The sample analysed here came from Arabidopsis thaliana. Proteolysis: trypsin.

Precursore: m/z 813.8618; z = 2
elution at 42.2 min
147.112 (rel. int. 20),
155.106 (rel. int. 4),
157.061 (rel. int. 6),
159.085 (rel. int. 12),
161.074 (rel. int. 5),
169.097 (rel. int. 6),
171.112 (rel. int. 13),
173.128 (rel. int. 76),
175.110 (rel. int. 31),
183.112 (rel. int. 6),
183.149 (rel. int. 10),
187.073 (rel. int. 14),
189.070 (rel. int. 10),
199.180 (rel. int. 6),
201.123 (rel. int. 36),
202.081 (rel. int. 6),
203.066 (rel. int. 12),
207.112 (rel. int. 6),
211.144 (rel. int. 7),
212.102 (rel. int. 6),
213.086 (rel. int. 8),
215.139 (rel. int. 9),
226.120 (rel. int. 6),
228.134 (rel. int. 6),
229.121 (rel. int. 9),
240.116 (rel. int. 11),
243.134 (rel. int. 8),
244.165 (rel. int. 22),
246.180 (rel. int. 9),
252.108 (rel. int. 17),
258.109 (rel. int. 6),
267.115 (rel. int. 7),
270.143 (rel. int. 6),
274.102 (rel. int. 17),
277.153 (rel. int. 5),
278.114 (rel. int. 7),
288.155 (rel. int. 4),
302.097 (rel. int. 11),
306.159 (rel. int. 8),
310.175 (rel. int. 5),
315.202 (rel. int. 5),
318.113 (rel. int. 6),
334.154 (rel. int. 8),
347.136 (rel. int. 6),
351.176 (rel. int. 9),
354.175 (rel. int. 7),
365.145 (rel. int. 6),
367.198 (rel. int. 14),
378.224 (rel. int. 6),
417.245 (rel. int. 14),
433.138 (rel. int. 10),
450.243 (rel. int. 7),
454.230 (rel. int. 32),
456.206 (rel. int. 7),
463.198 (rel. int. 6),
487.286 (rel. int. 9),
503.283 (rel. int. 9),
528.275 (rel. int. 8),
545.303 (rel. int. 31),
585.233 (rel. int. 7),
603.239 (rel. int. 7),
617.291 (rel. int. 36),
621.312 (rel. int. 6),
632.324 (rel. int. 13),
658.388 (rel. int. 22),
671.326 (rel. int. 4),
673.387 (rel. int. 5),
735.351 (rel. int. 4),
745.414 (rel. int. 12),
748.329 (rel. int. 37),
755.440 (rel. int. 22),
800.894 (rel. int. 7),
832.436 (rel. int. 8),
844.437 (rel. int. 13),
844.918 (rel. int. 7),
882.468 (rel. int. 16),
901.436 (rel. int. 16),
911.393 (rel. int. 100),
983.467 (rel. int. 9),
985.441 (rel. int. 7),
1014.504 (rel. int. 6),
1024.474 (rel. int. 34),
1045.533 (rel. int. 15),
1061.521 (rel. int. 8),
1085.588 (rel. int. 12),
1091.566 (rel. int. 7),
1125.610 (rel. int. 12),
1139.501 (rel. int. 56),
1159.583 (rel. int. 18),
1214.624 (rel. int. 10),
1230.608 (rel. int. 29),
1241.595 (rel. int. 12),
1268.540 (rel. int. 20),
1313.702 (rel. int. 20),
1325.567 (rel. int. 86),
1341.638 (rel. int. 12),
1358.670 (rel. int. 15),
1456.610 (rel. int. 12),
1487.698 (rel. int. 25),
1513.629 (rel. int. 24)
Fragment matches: y7 911.393; y11 1325.567; y9 1139.501; y6 748.329; y5 617.291; y8 1024.474; y4 454.230; y13 1513.629; y10 1268.540; y1 147.112; y3 367.198; b2 171.112; y12 1456.610; internal GED 302.097; internal MGED 433.138; b6-H2O 585.233; b6 603.239; y7(2+) 456.206; internal MGE 318.113; y2 310.175
Interpretation: LGMGEDIYMYSGYK
Certainty: confident, 99%
PTMs: none | Elemental formula: C73H107N15O23S2 | Calculated monoisotopic mass: 1625.7106 Da | Intensity explained: 37% | Backbone bonds with an ion: 13 of 13 | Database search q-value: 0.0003 | Order not shown by the fragments: none